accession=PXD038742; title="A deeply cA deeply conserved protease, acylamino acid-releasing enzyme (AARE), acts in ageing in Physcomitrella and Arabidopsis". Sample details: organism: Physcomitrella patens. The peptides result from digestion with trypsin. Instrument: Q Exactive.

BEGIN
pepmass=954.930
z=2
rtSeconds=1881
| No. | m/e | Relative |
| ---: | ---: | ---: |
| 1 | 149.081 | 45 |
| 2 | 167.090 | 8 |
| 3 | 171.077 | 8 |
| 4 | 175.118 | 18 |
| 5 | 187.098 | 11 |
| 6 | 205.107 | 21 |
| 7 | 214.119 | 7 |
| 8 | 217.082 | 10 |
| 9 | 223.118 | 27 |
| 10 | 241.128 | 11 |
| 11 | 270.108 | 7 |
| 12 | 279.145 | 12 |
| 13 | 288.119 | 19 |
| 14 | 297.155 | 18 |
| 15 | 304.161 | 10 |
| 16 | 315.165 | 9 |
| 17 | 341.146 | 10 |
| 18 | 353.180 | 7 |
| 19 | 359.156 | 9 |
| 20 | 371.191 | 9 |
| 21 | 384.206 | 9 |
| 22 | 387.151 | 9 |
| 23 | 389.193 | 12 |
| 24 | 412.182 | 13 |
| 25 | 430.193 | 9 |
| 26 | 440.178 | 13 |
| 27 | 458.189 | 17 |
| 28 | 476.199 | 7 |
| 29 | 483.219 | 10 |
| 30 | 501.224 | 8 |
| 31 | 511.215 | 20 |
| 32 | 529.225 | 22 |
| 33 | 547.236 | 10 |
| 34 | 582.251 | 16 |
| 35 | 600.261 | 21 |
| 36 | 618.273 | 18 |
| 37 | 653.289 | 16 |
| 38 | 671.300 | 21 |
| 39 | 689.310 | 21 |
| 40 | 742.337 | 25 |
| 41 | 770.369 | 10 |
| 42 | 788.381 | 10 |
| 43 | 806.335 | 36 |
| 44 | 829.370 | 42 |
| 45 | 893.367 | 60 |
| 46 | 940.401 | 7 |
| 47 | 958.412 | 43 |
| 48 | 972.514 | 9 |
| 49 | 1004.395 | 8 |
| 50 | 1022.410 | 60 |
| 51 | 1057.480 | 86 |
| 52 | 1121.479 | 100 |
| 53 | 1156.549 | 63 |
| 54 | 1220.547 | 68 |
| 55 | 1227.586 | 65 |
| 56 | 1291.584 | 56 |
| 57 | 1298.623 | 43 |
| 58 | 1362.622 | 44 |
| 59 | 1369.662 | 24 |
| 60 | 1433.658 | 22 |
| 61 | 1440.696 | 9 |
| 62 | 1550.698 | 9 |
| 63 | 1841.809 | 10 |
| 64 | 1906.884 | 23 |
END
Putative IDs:
- STSEAAAAVVESPEM[Oxidation]EER, secure
Modifications: oxidation on M15
Monoisotopic mass: 1907.8419 Da
Bonds covered: 10 of 17
Peptide ends: one end was not made by the enzyme
Identified fragments:
m/z 171.077: b2-H2O
m/z 175.118: y1
m/z 214.119: int(AAA)
m/z 217.082: int(SE)
m/z 270.108: int(SEA-H2O)
m/z 288.119: int(SEA)
m/z 304.161: y2
m/z 359.156: int(SEAA)
m/z 387.151: b4-H2O
m/z 458.189: b5-H2O
m/z 476.199: b5
m/z 529.225: b6-H2O
m/z 547.236: b6
m/z 600.261: b7-H2O
m/z 618.273: b7
m/z 671.300: b8-H2O
m/z 689.310: b8
m/z 742.337: y6-CH4SO
m/z 770.369: b9-H2O
m/z 788.381: b9
m/z 806.335: y6
m/z 829.370: y7-CH4SO
m/z 893.367: y7
m/z 958.412: y8-CH4SO
m/z 1004.395: y8-H2O
m/z 1022.410: y8
m/z 1057.480: y9-CH4SO
m/z 1121.479: y9
m/z 1156.549: y10-CH4SO
m/z 1220.547: y10
m/z 1227.586: y11-CH4SO
m/z 1291.584: y11
m/z 1298.623: y12-CH4SO
m/z 1362.622: y12
m/z 1369.662: y13-CH4SO
m/z 1433.658: y13
m/z 1440.696: y14-CH4SO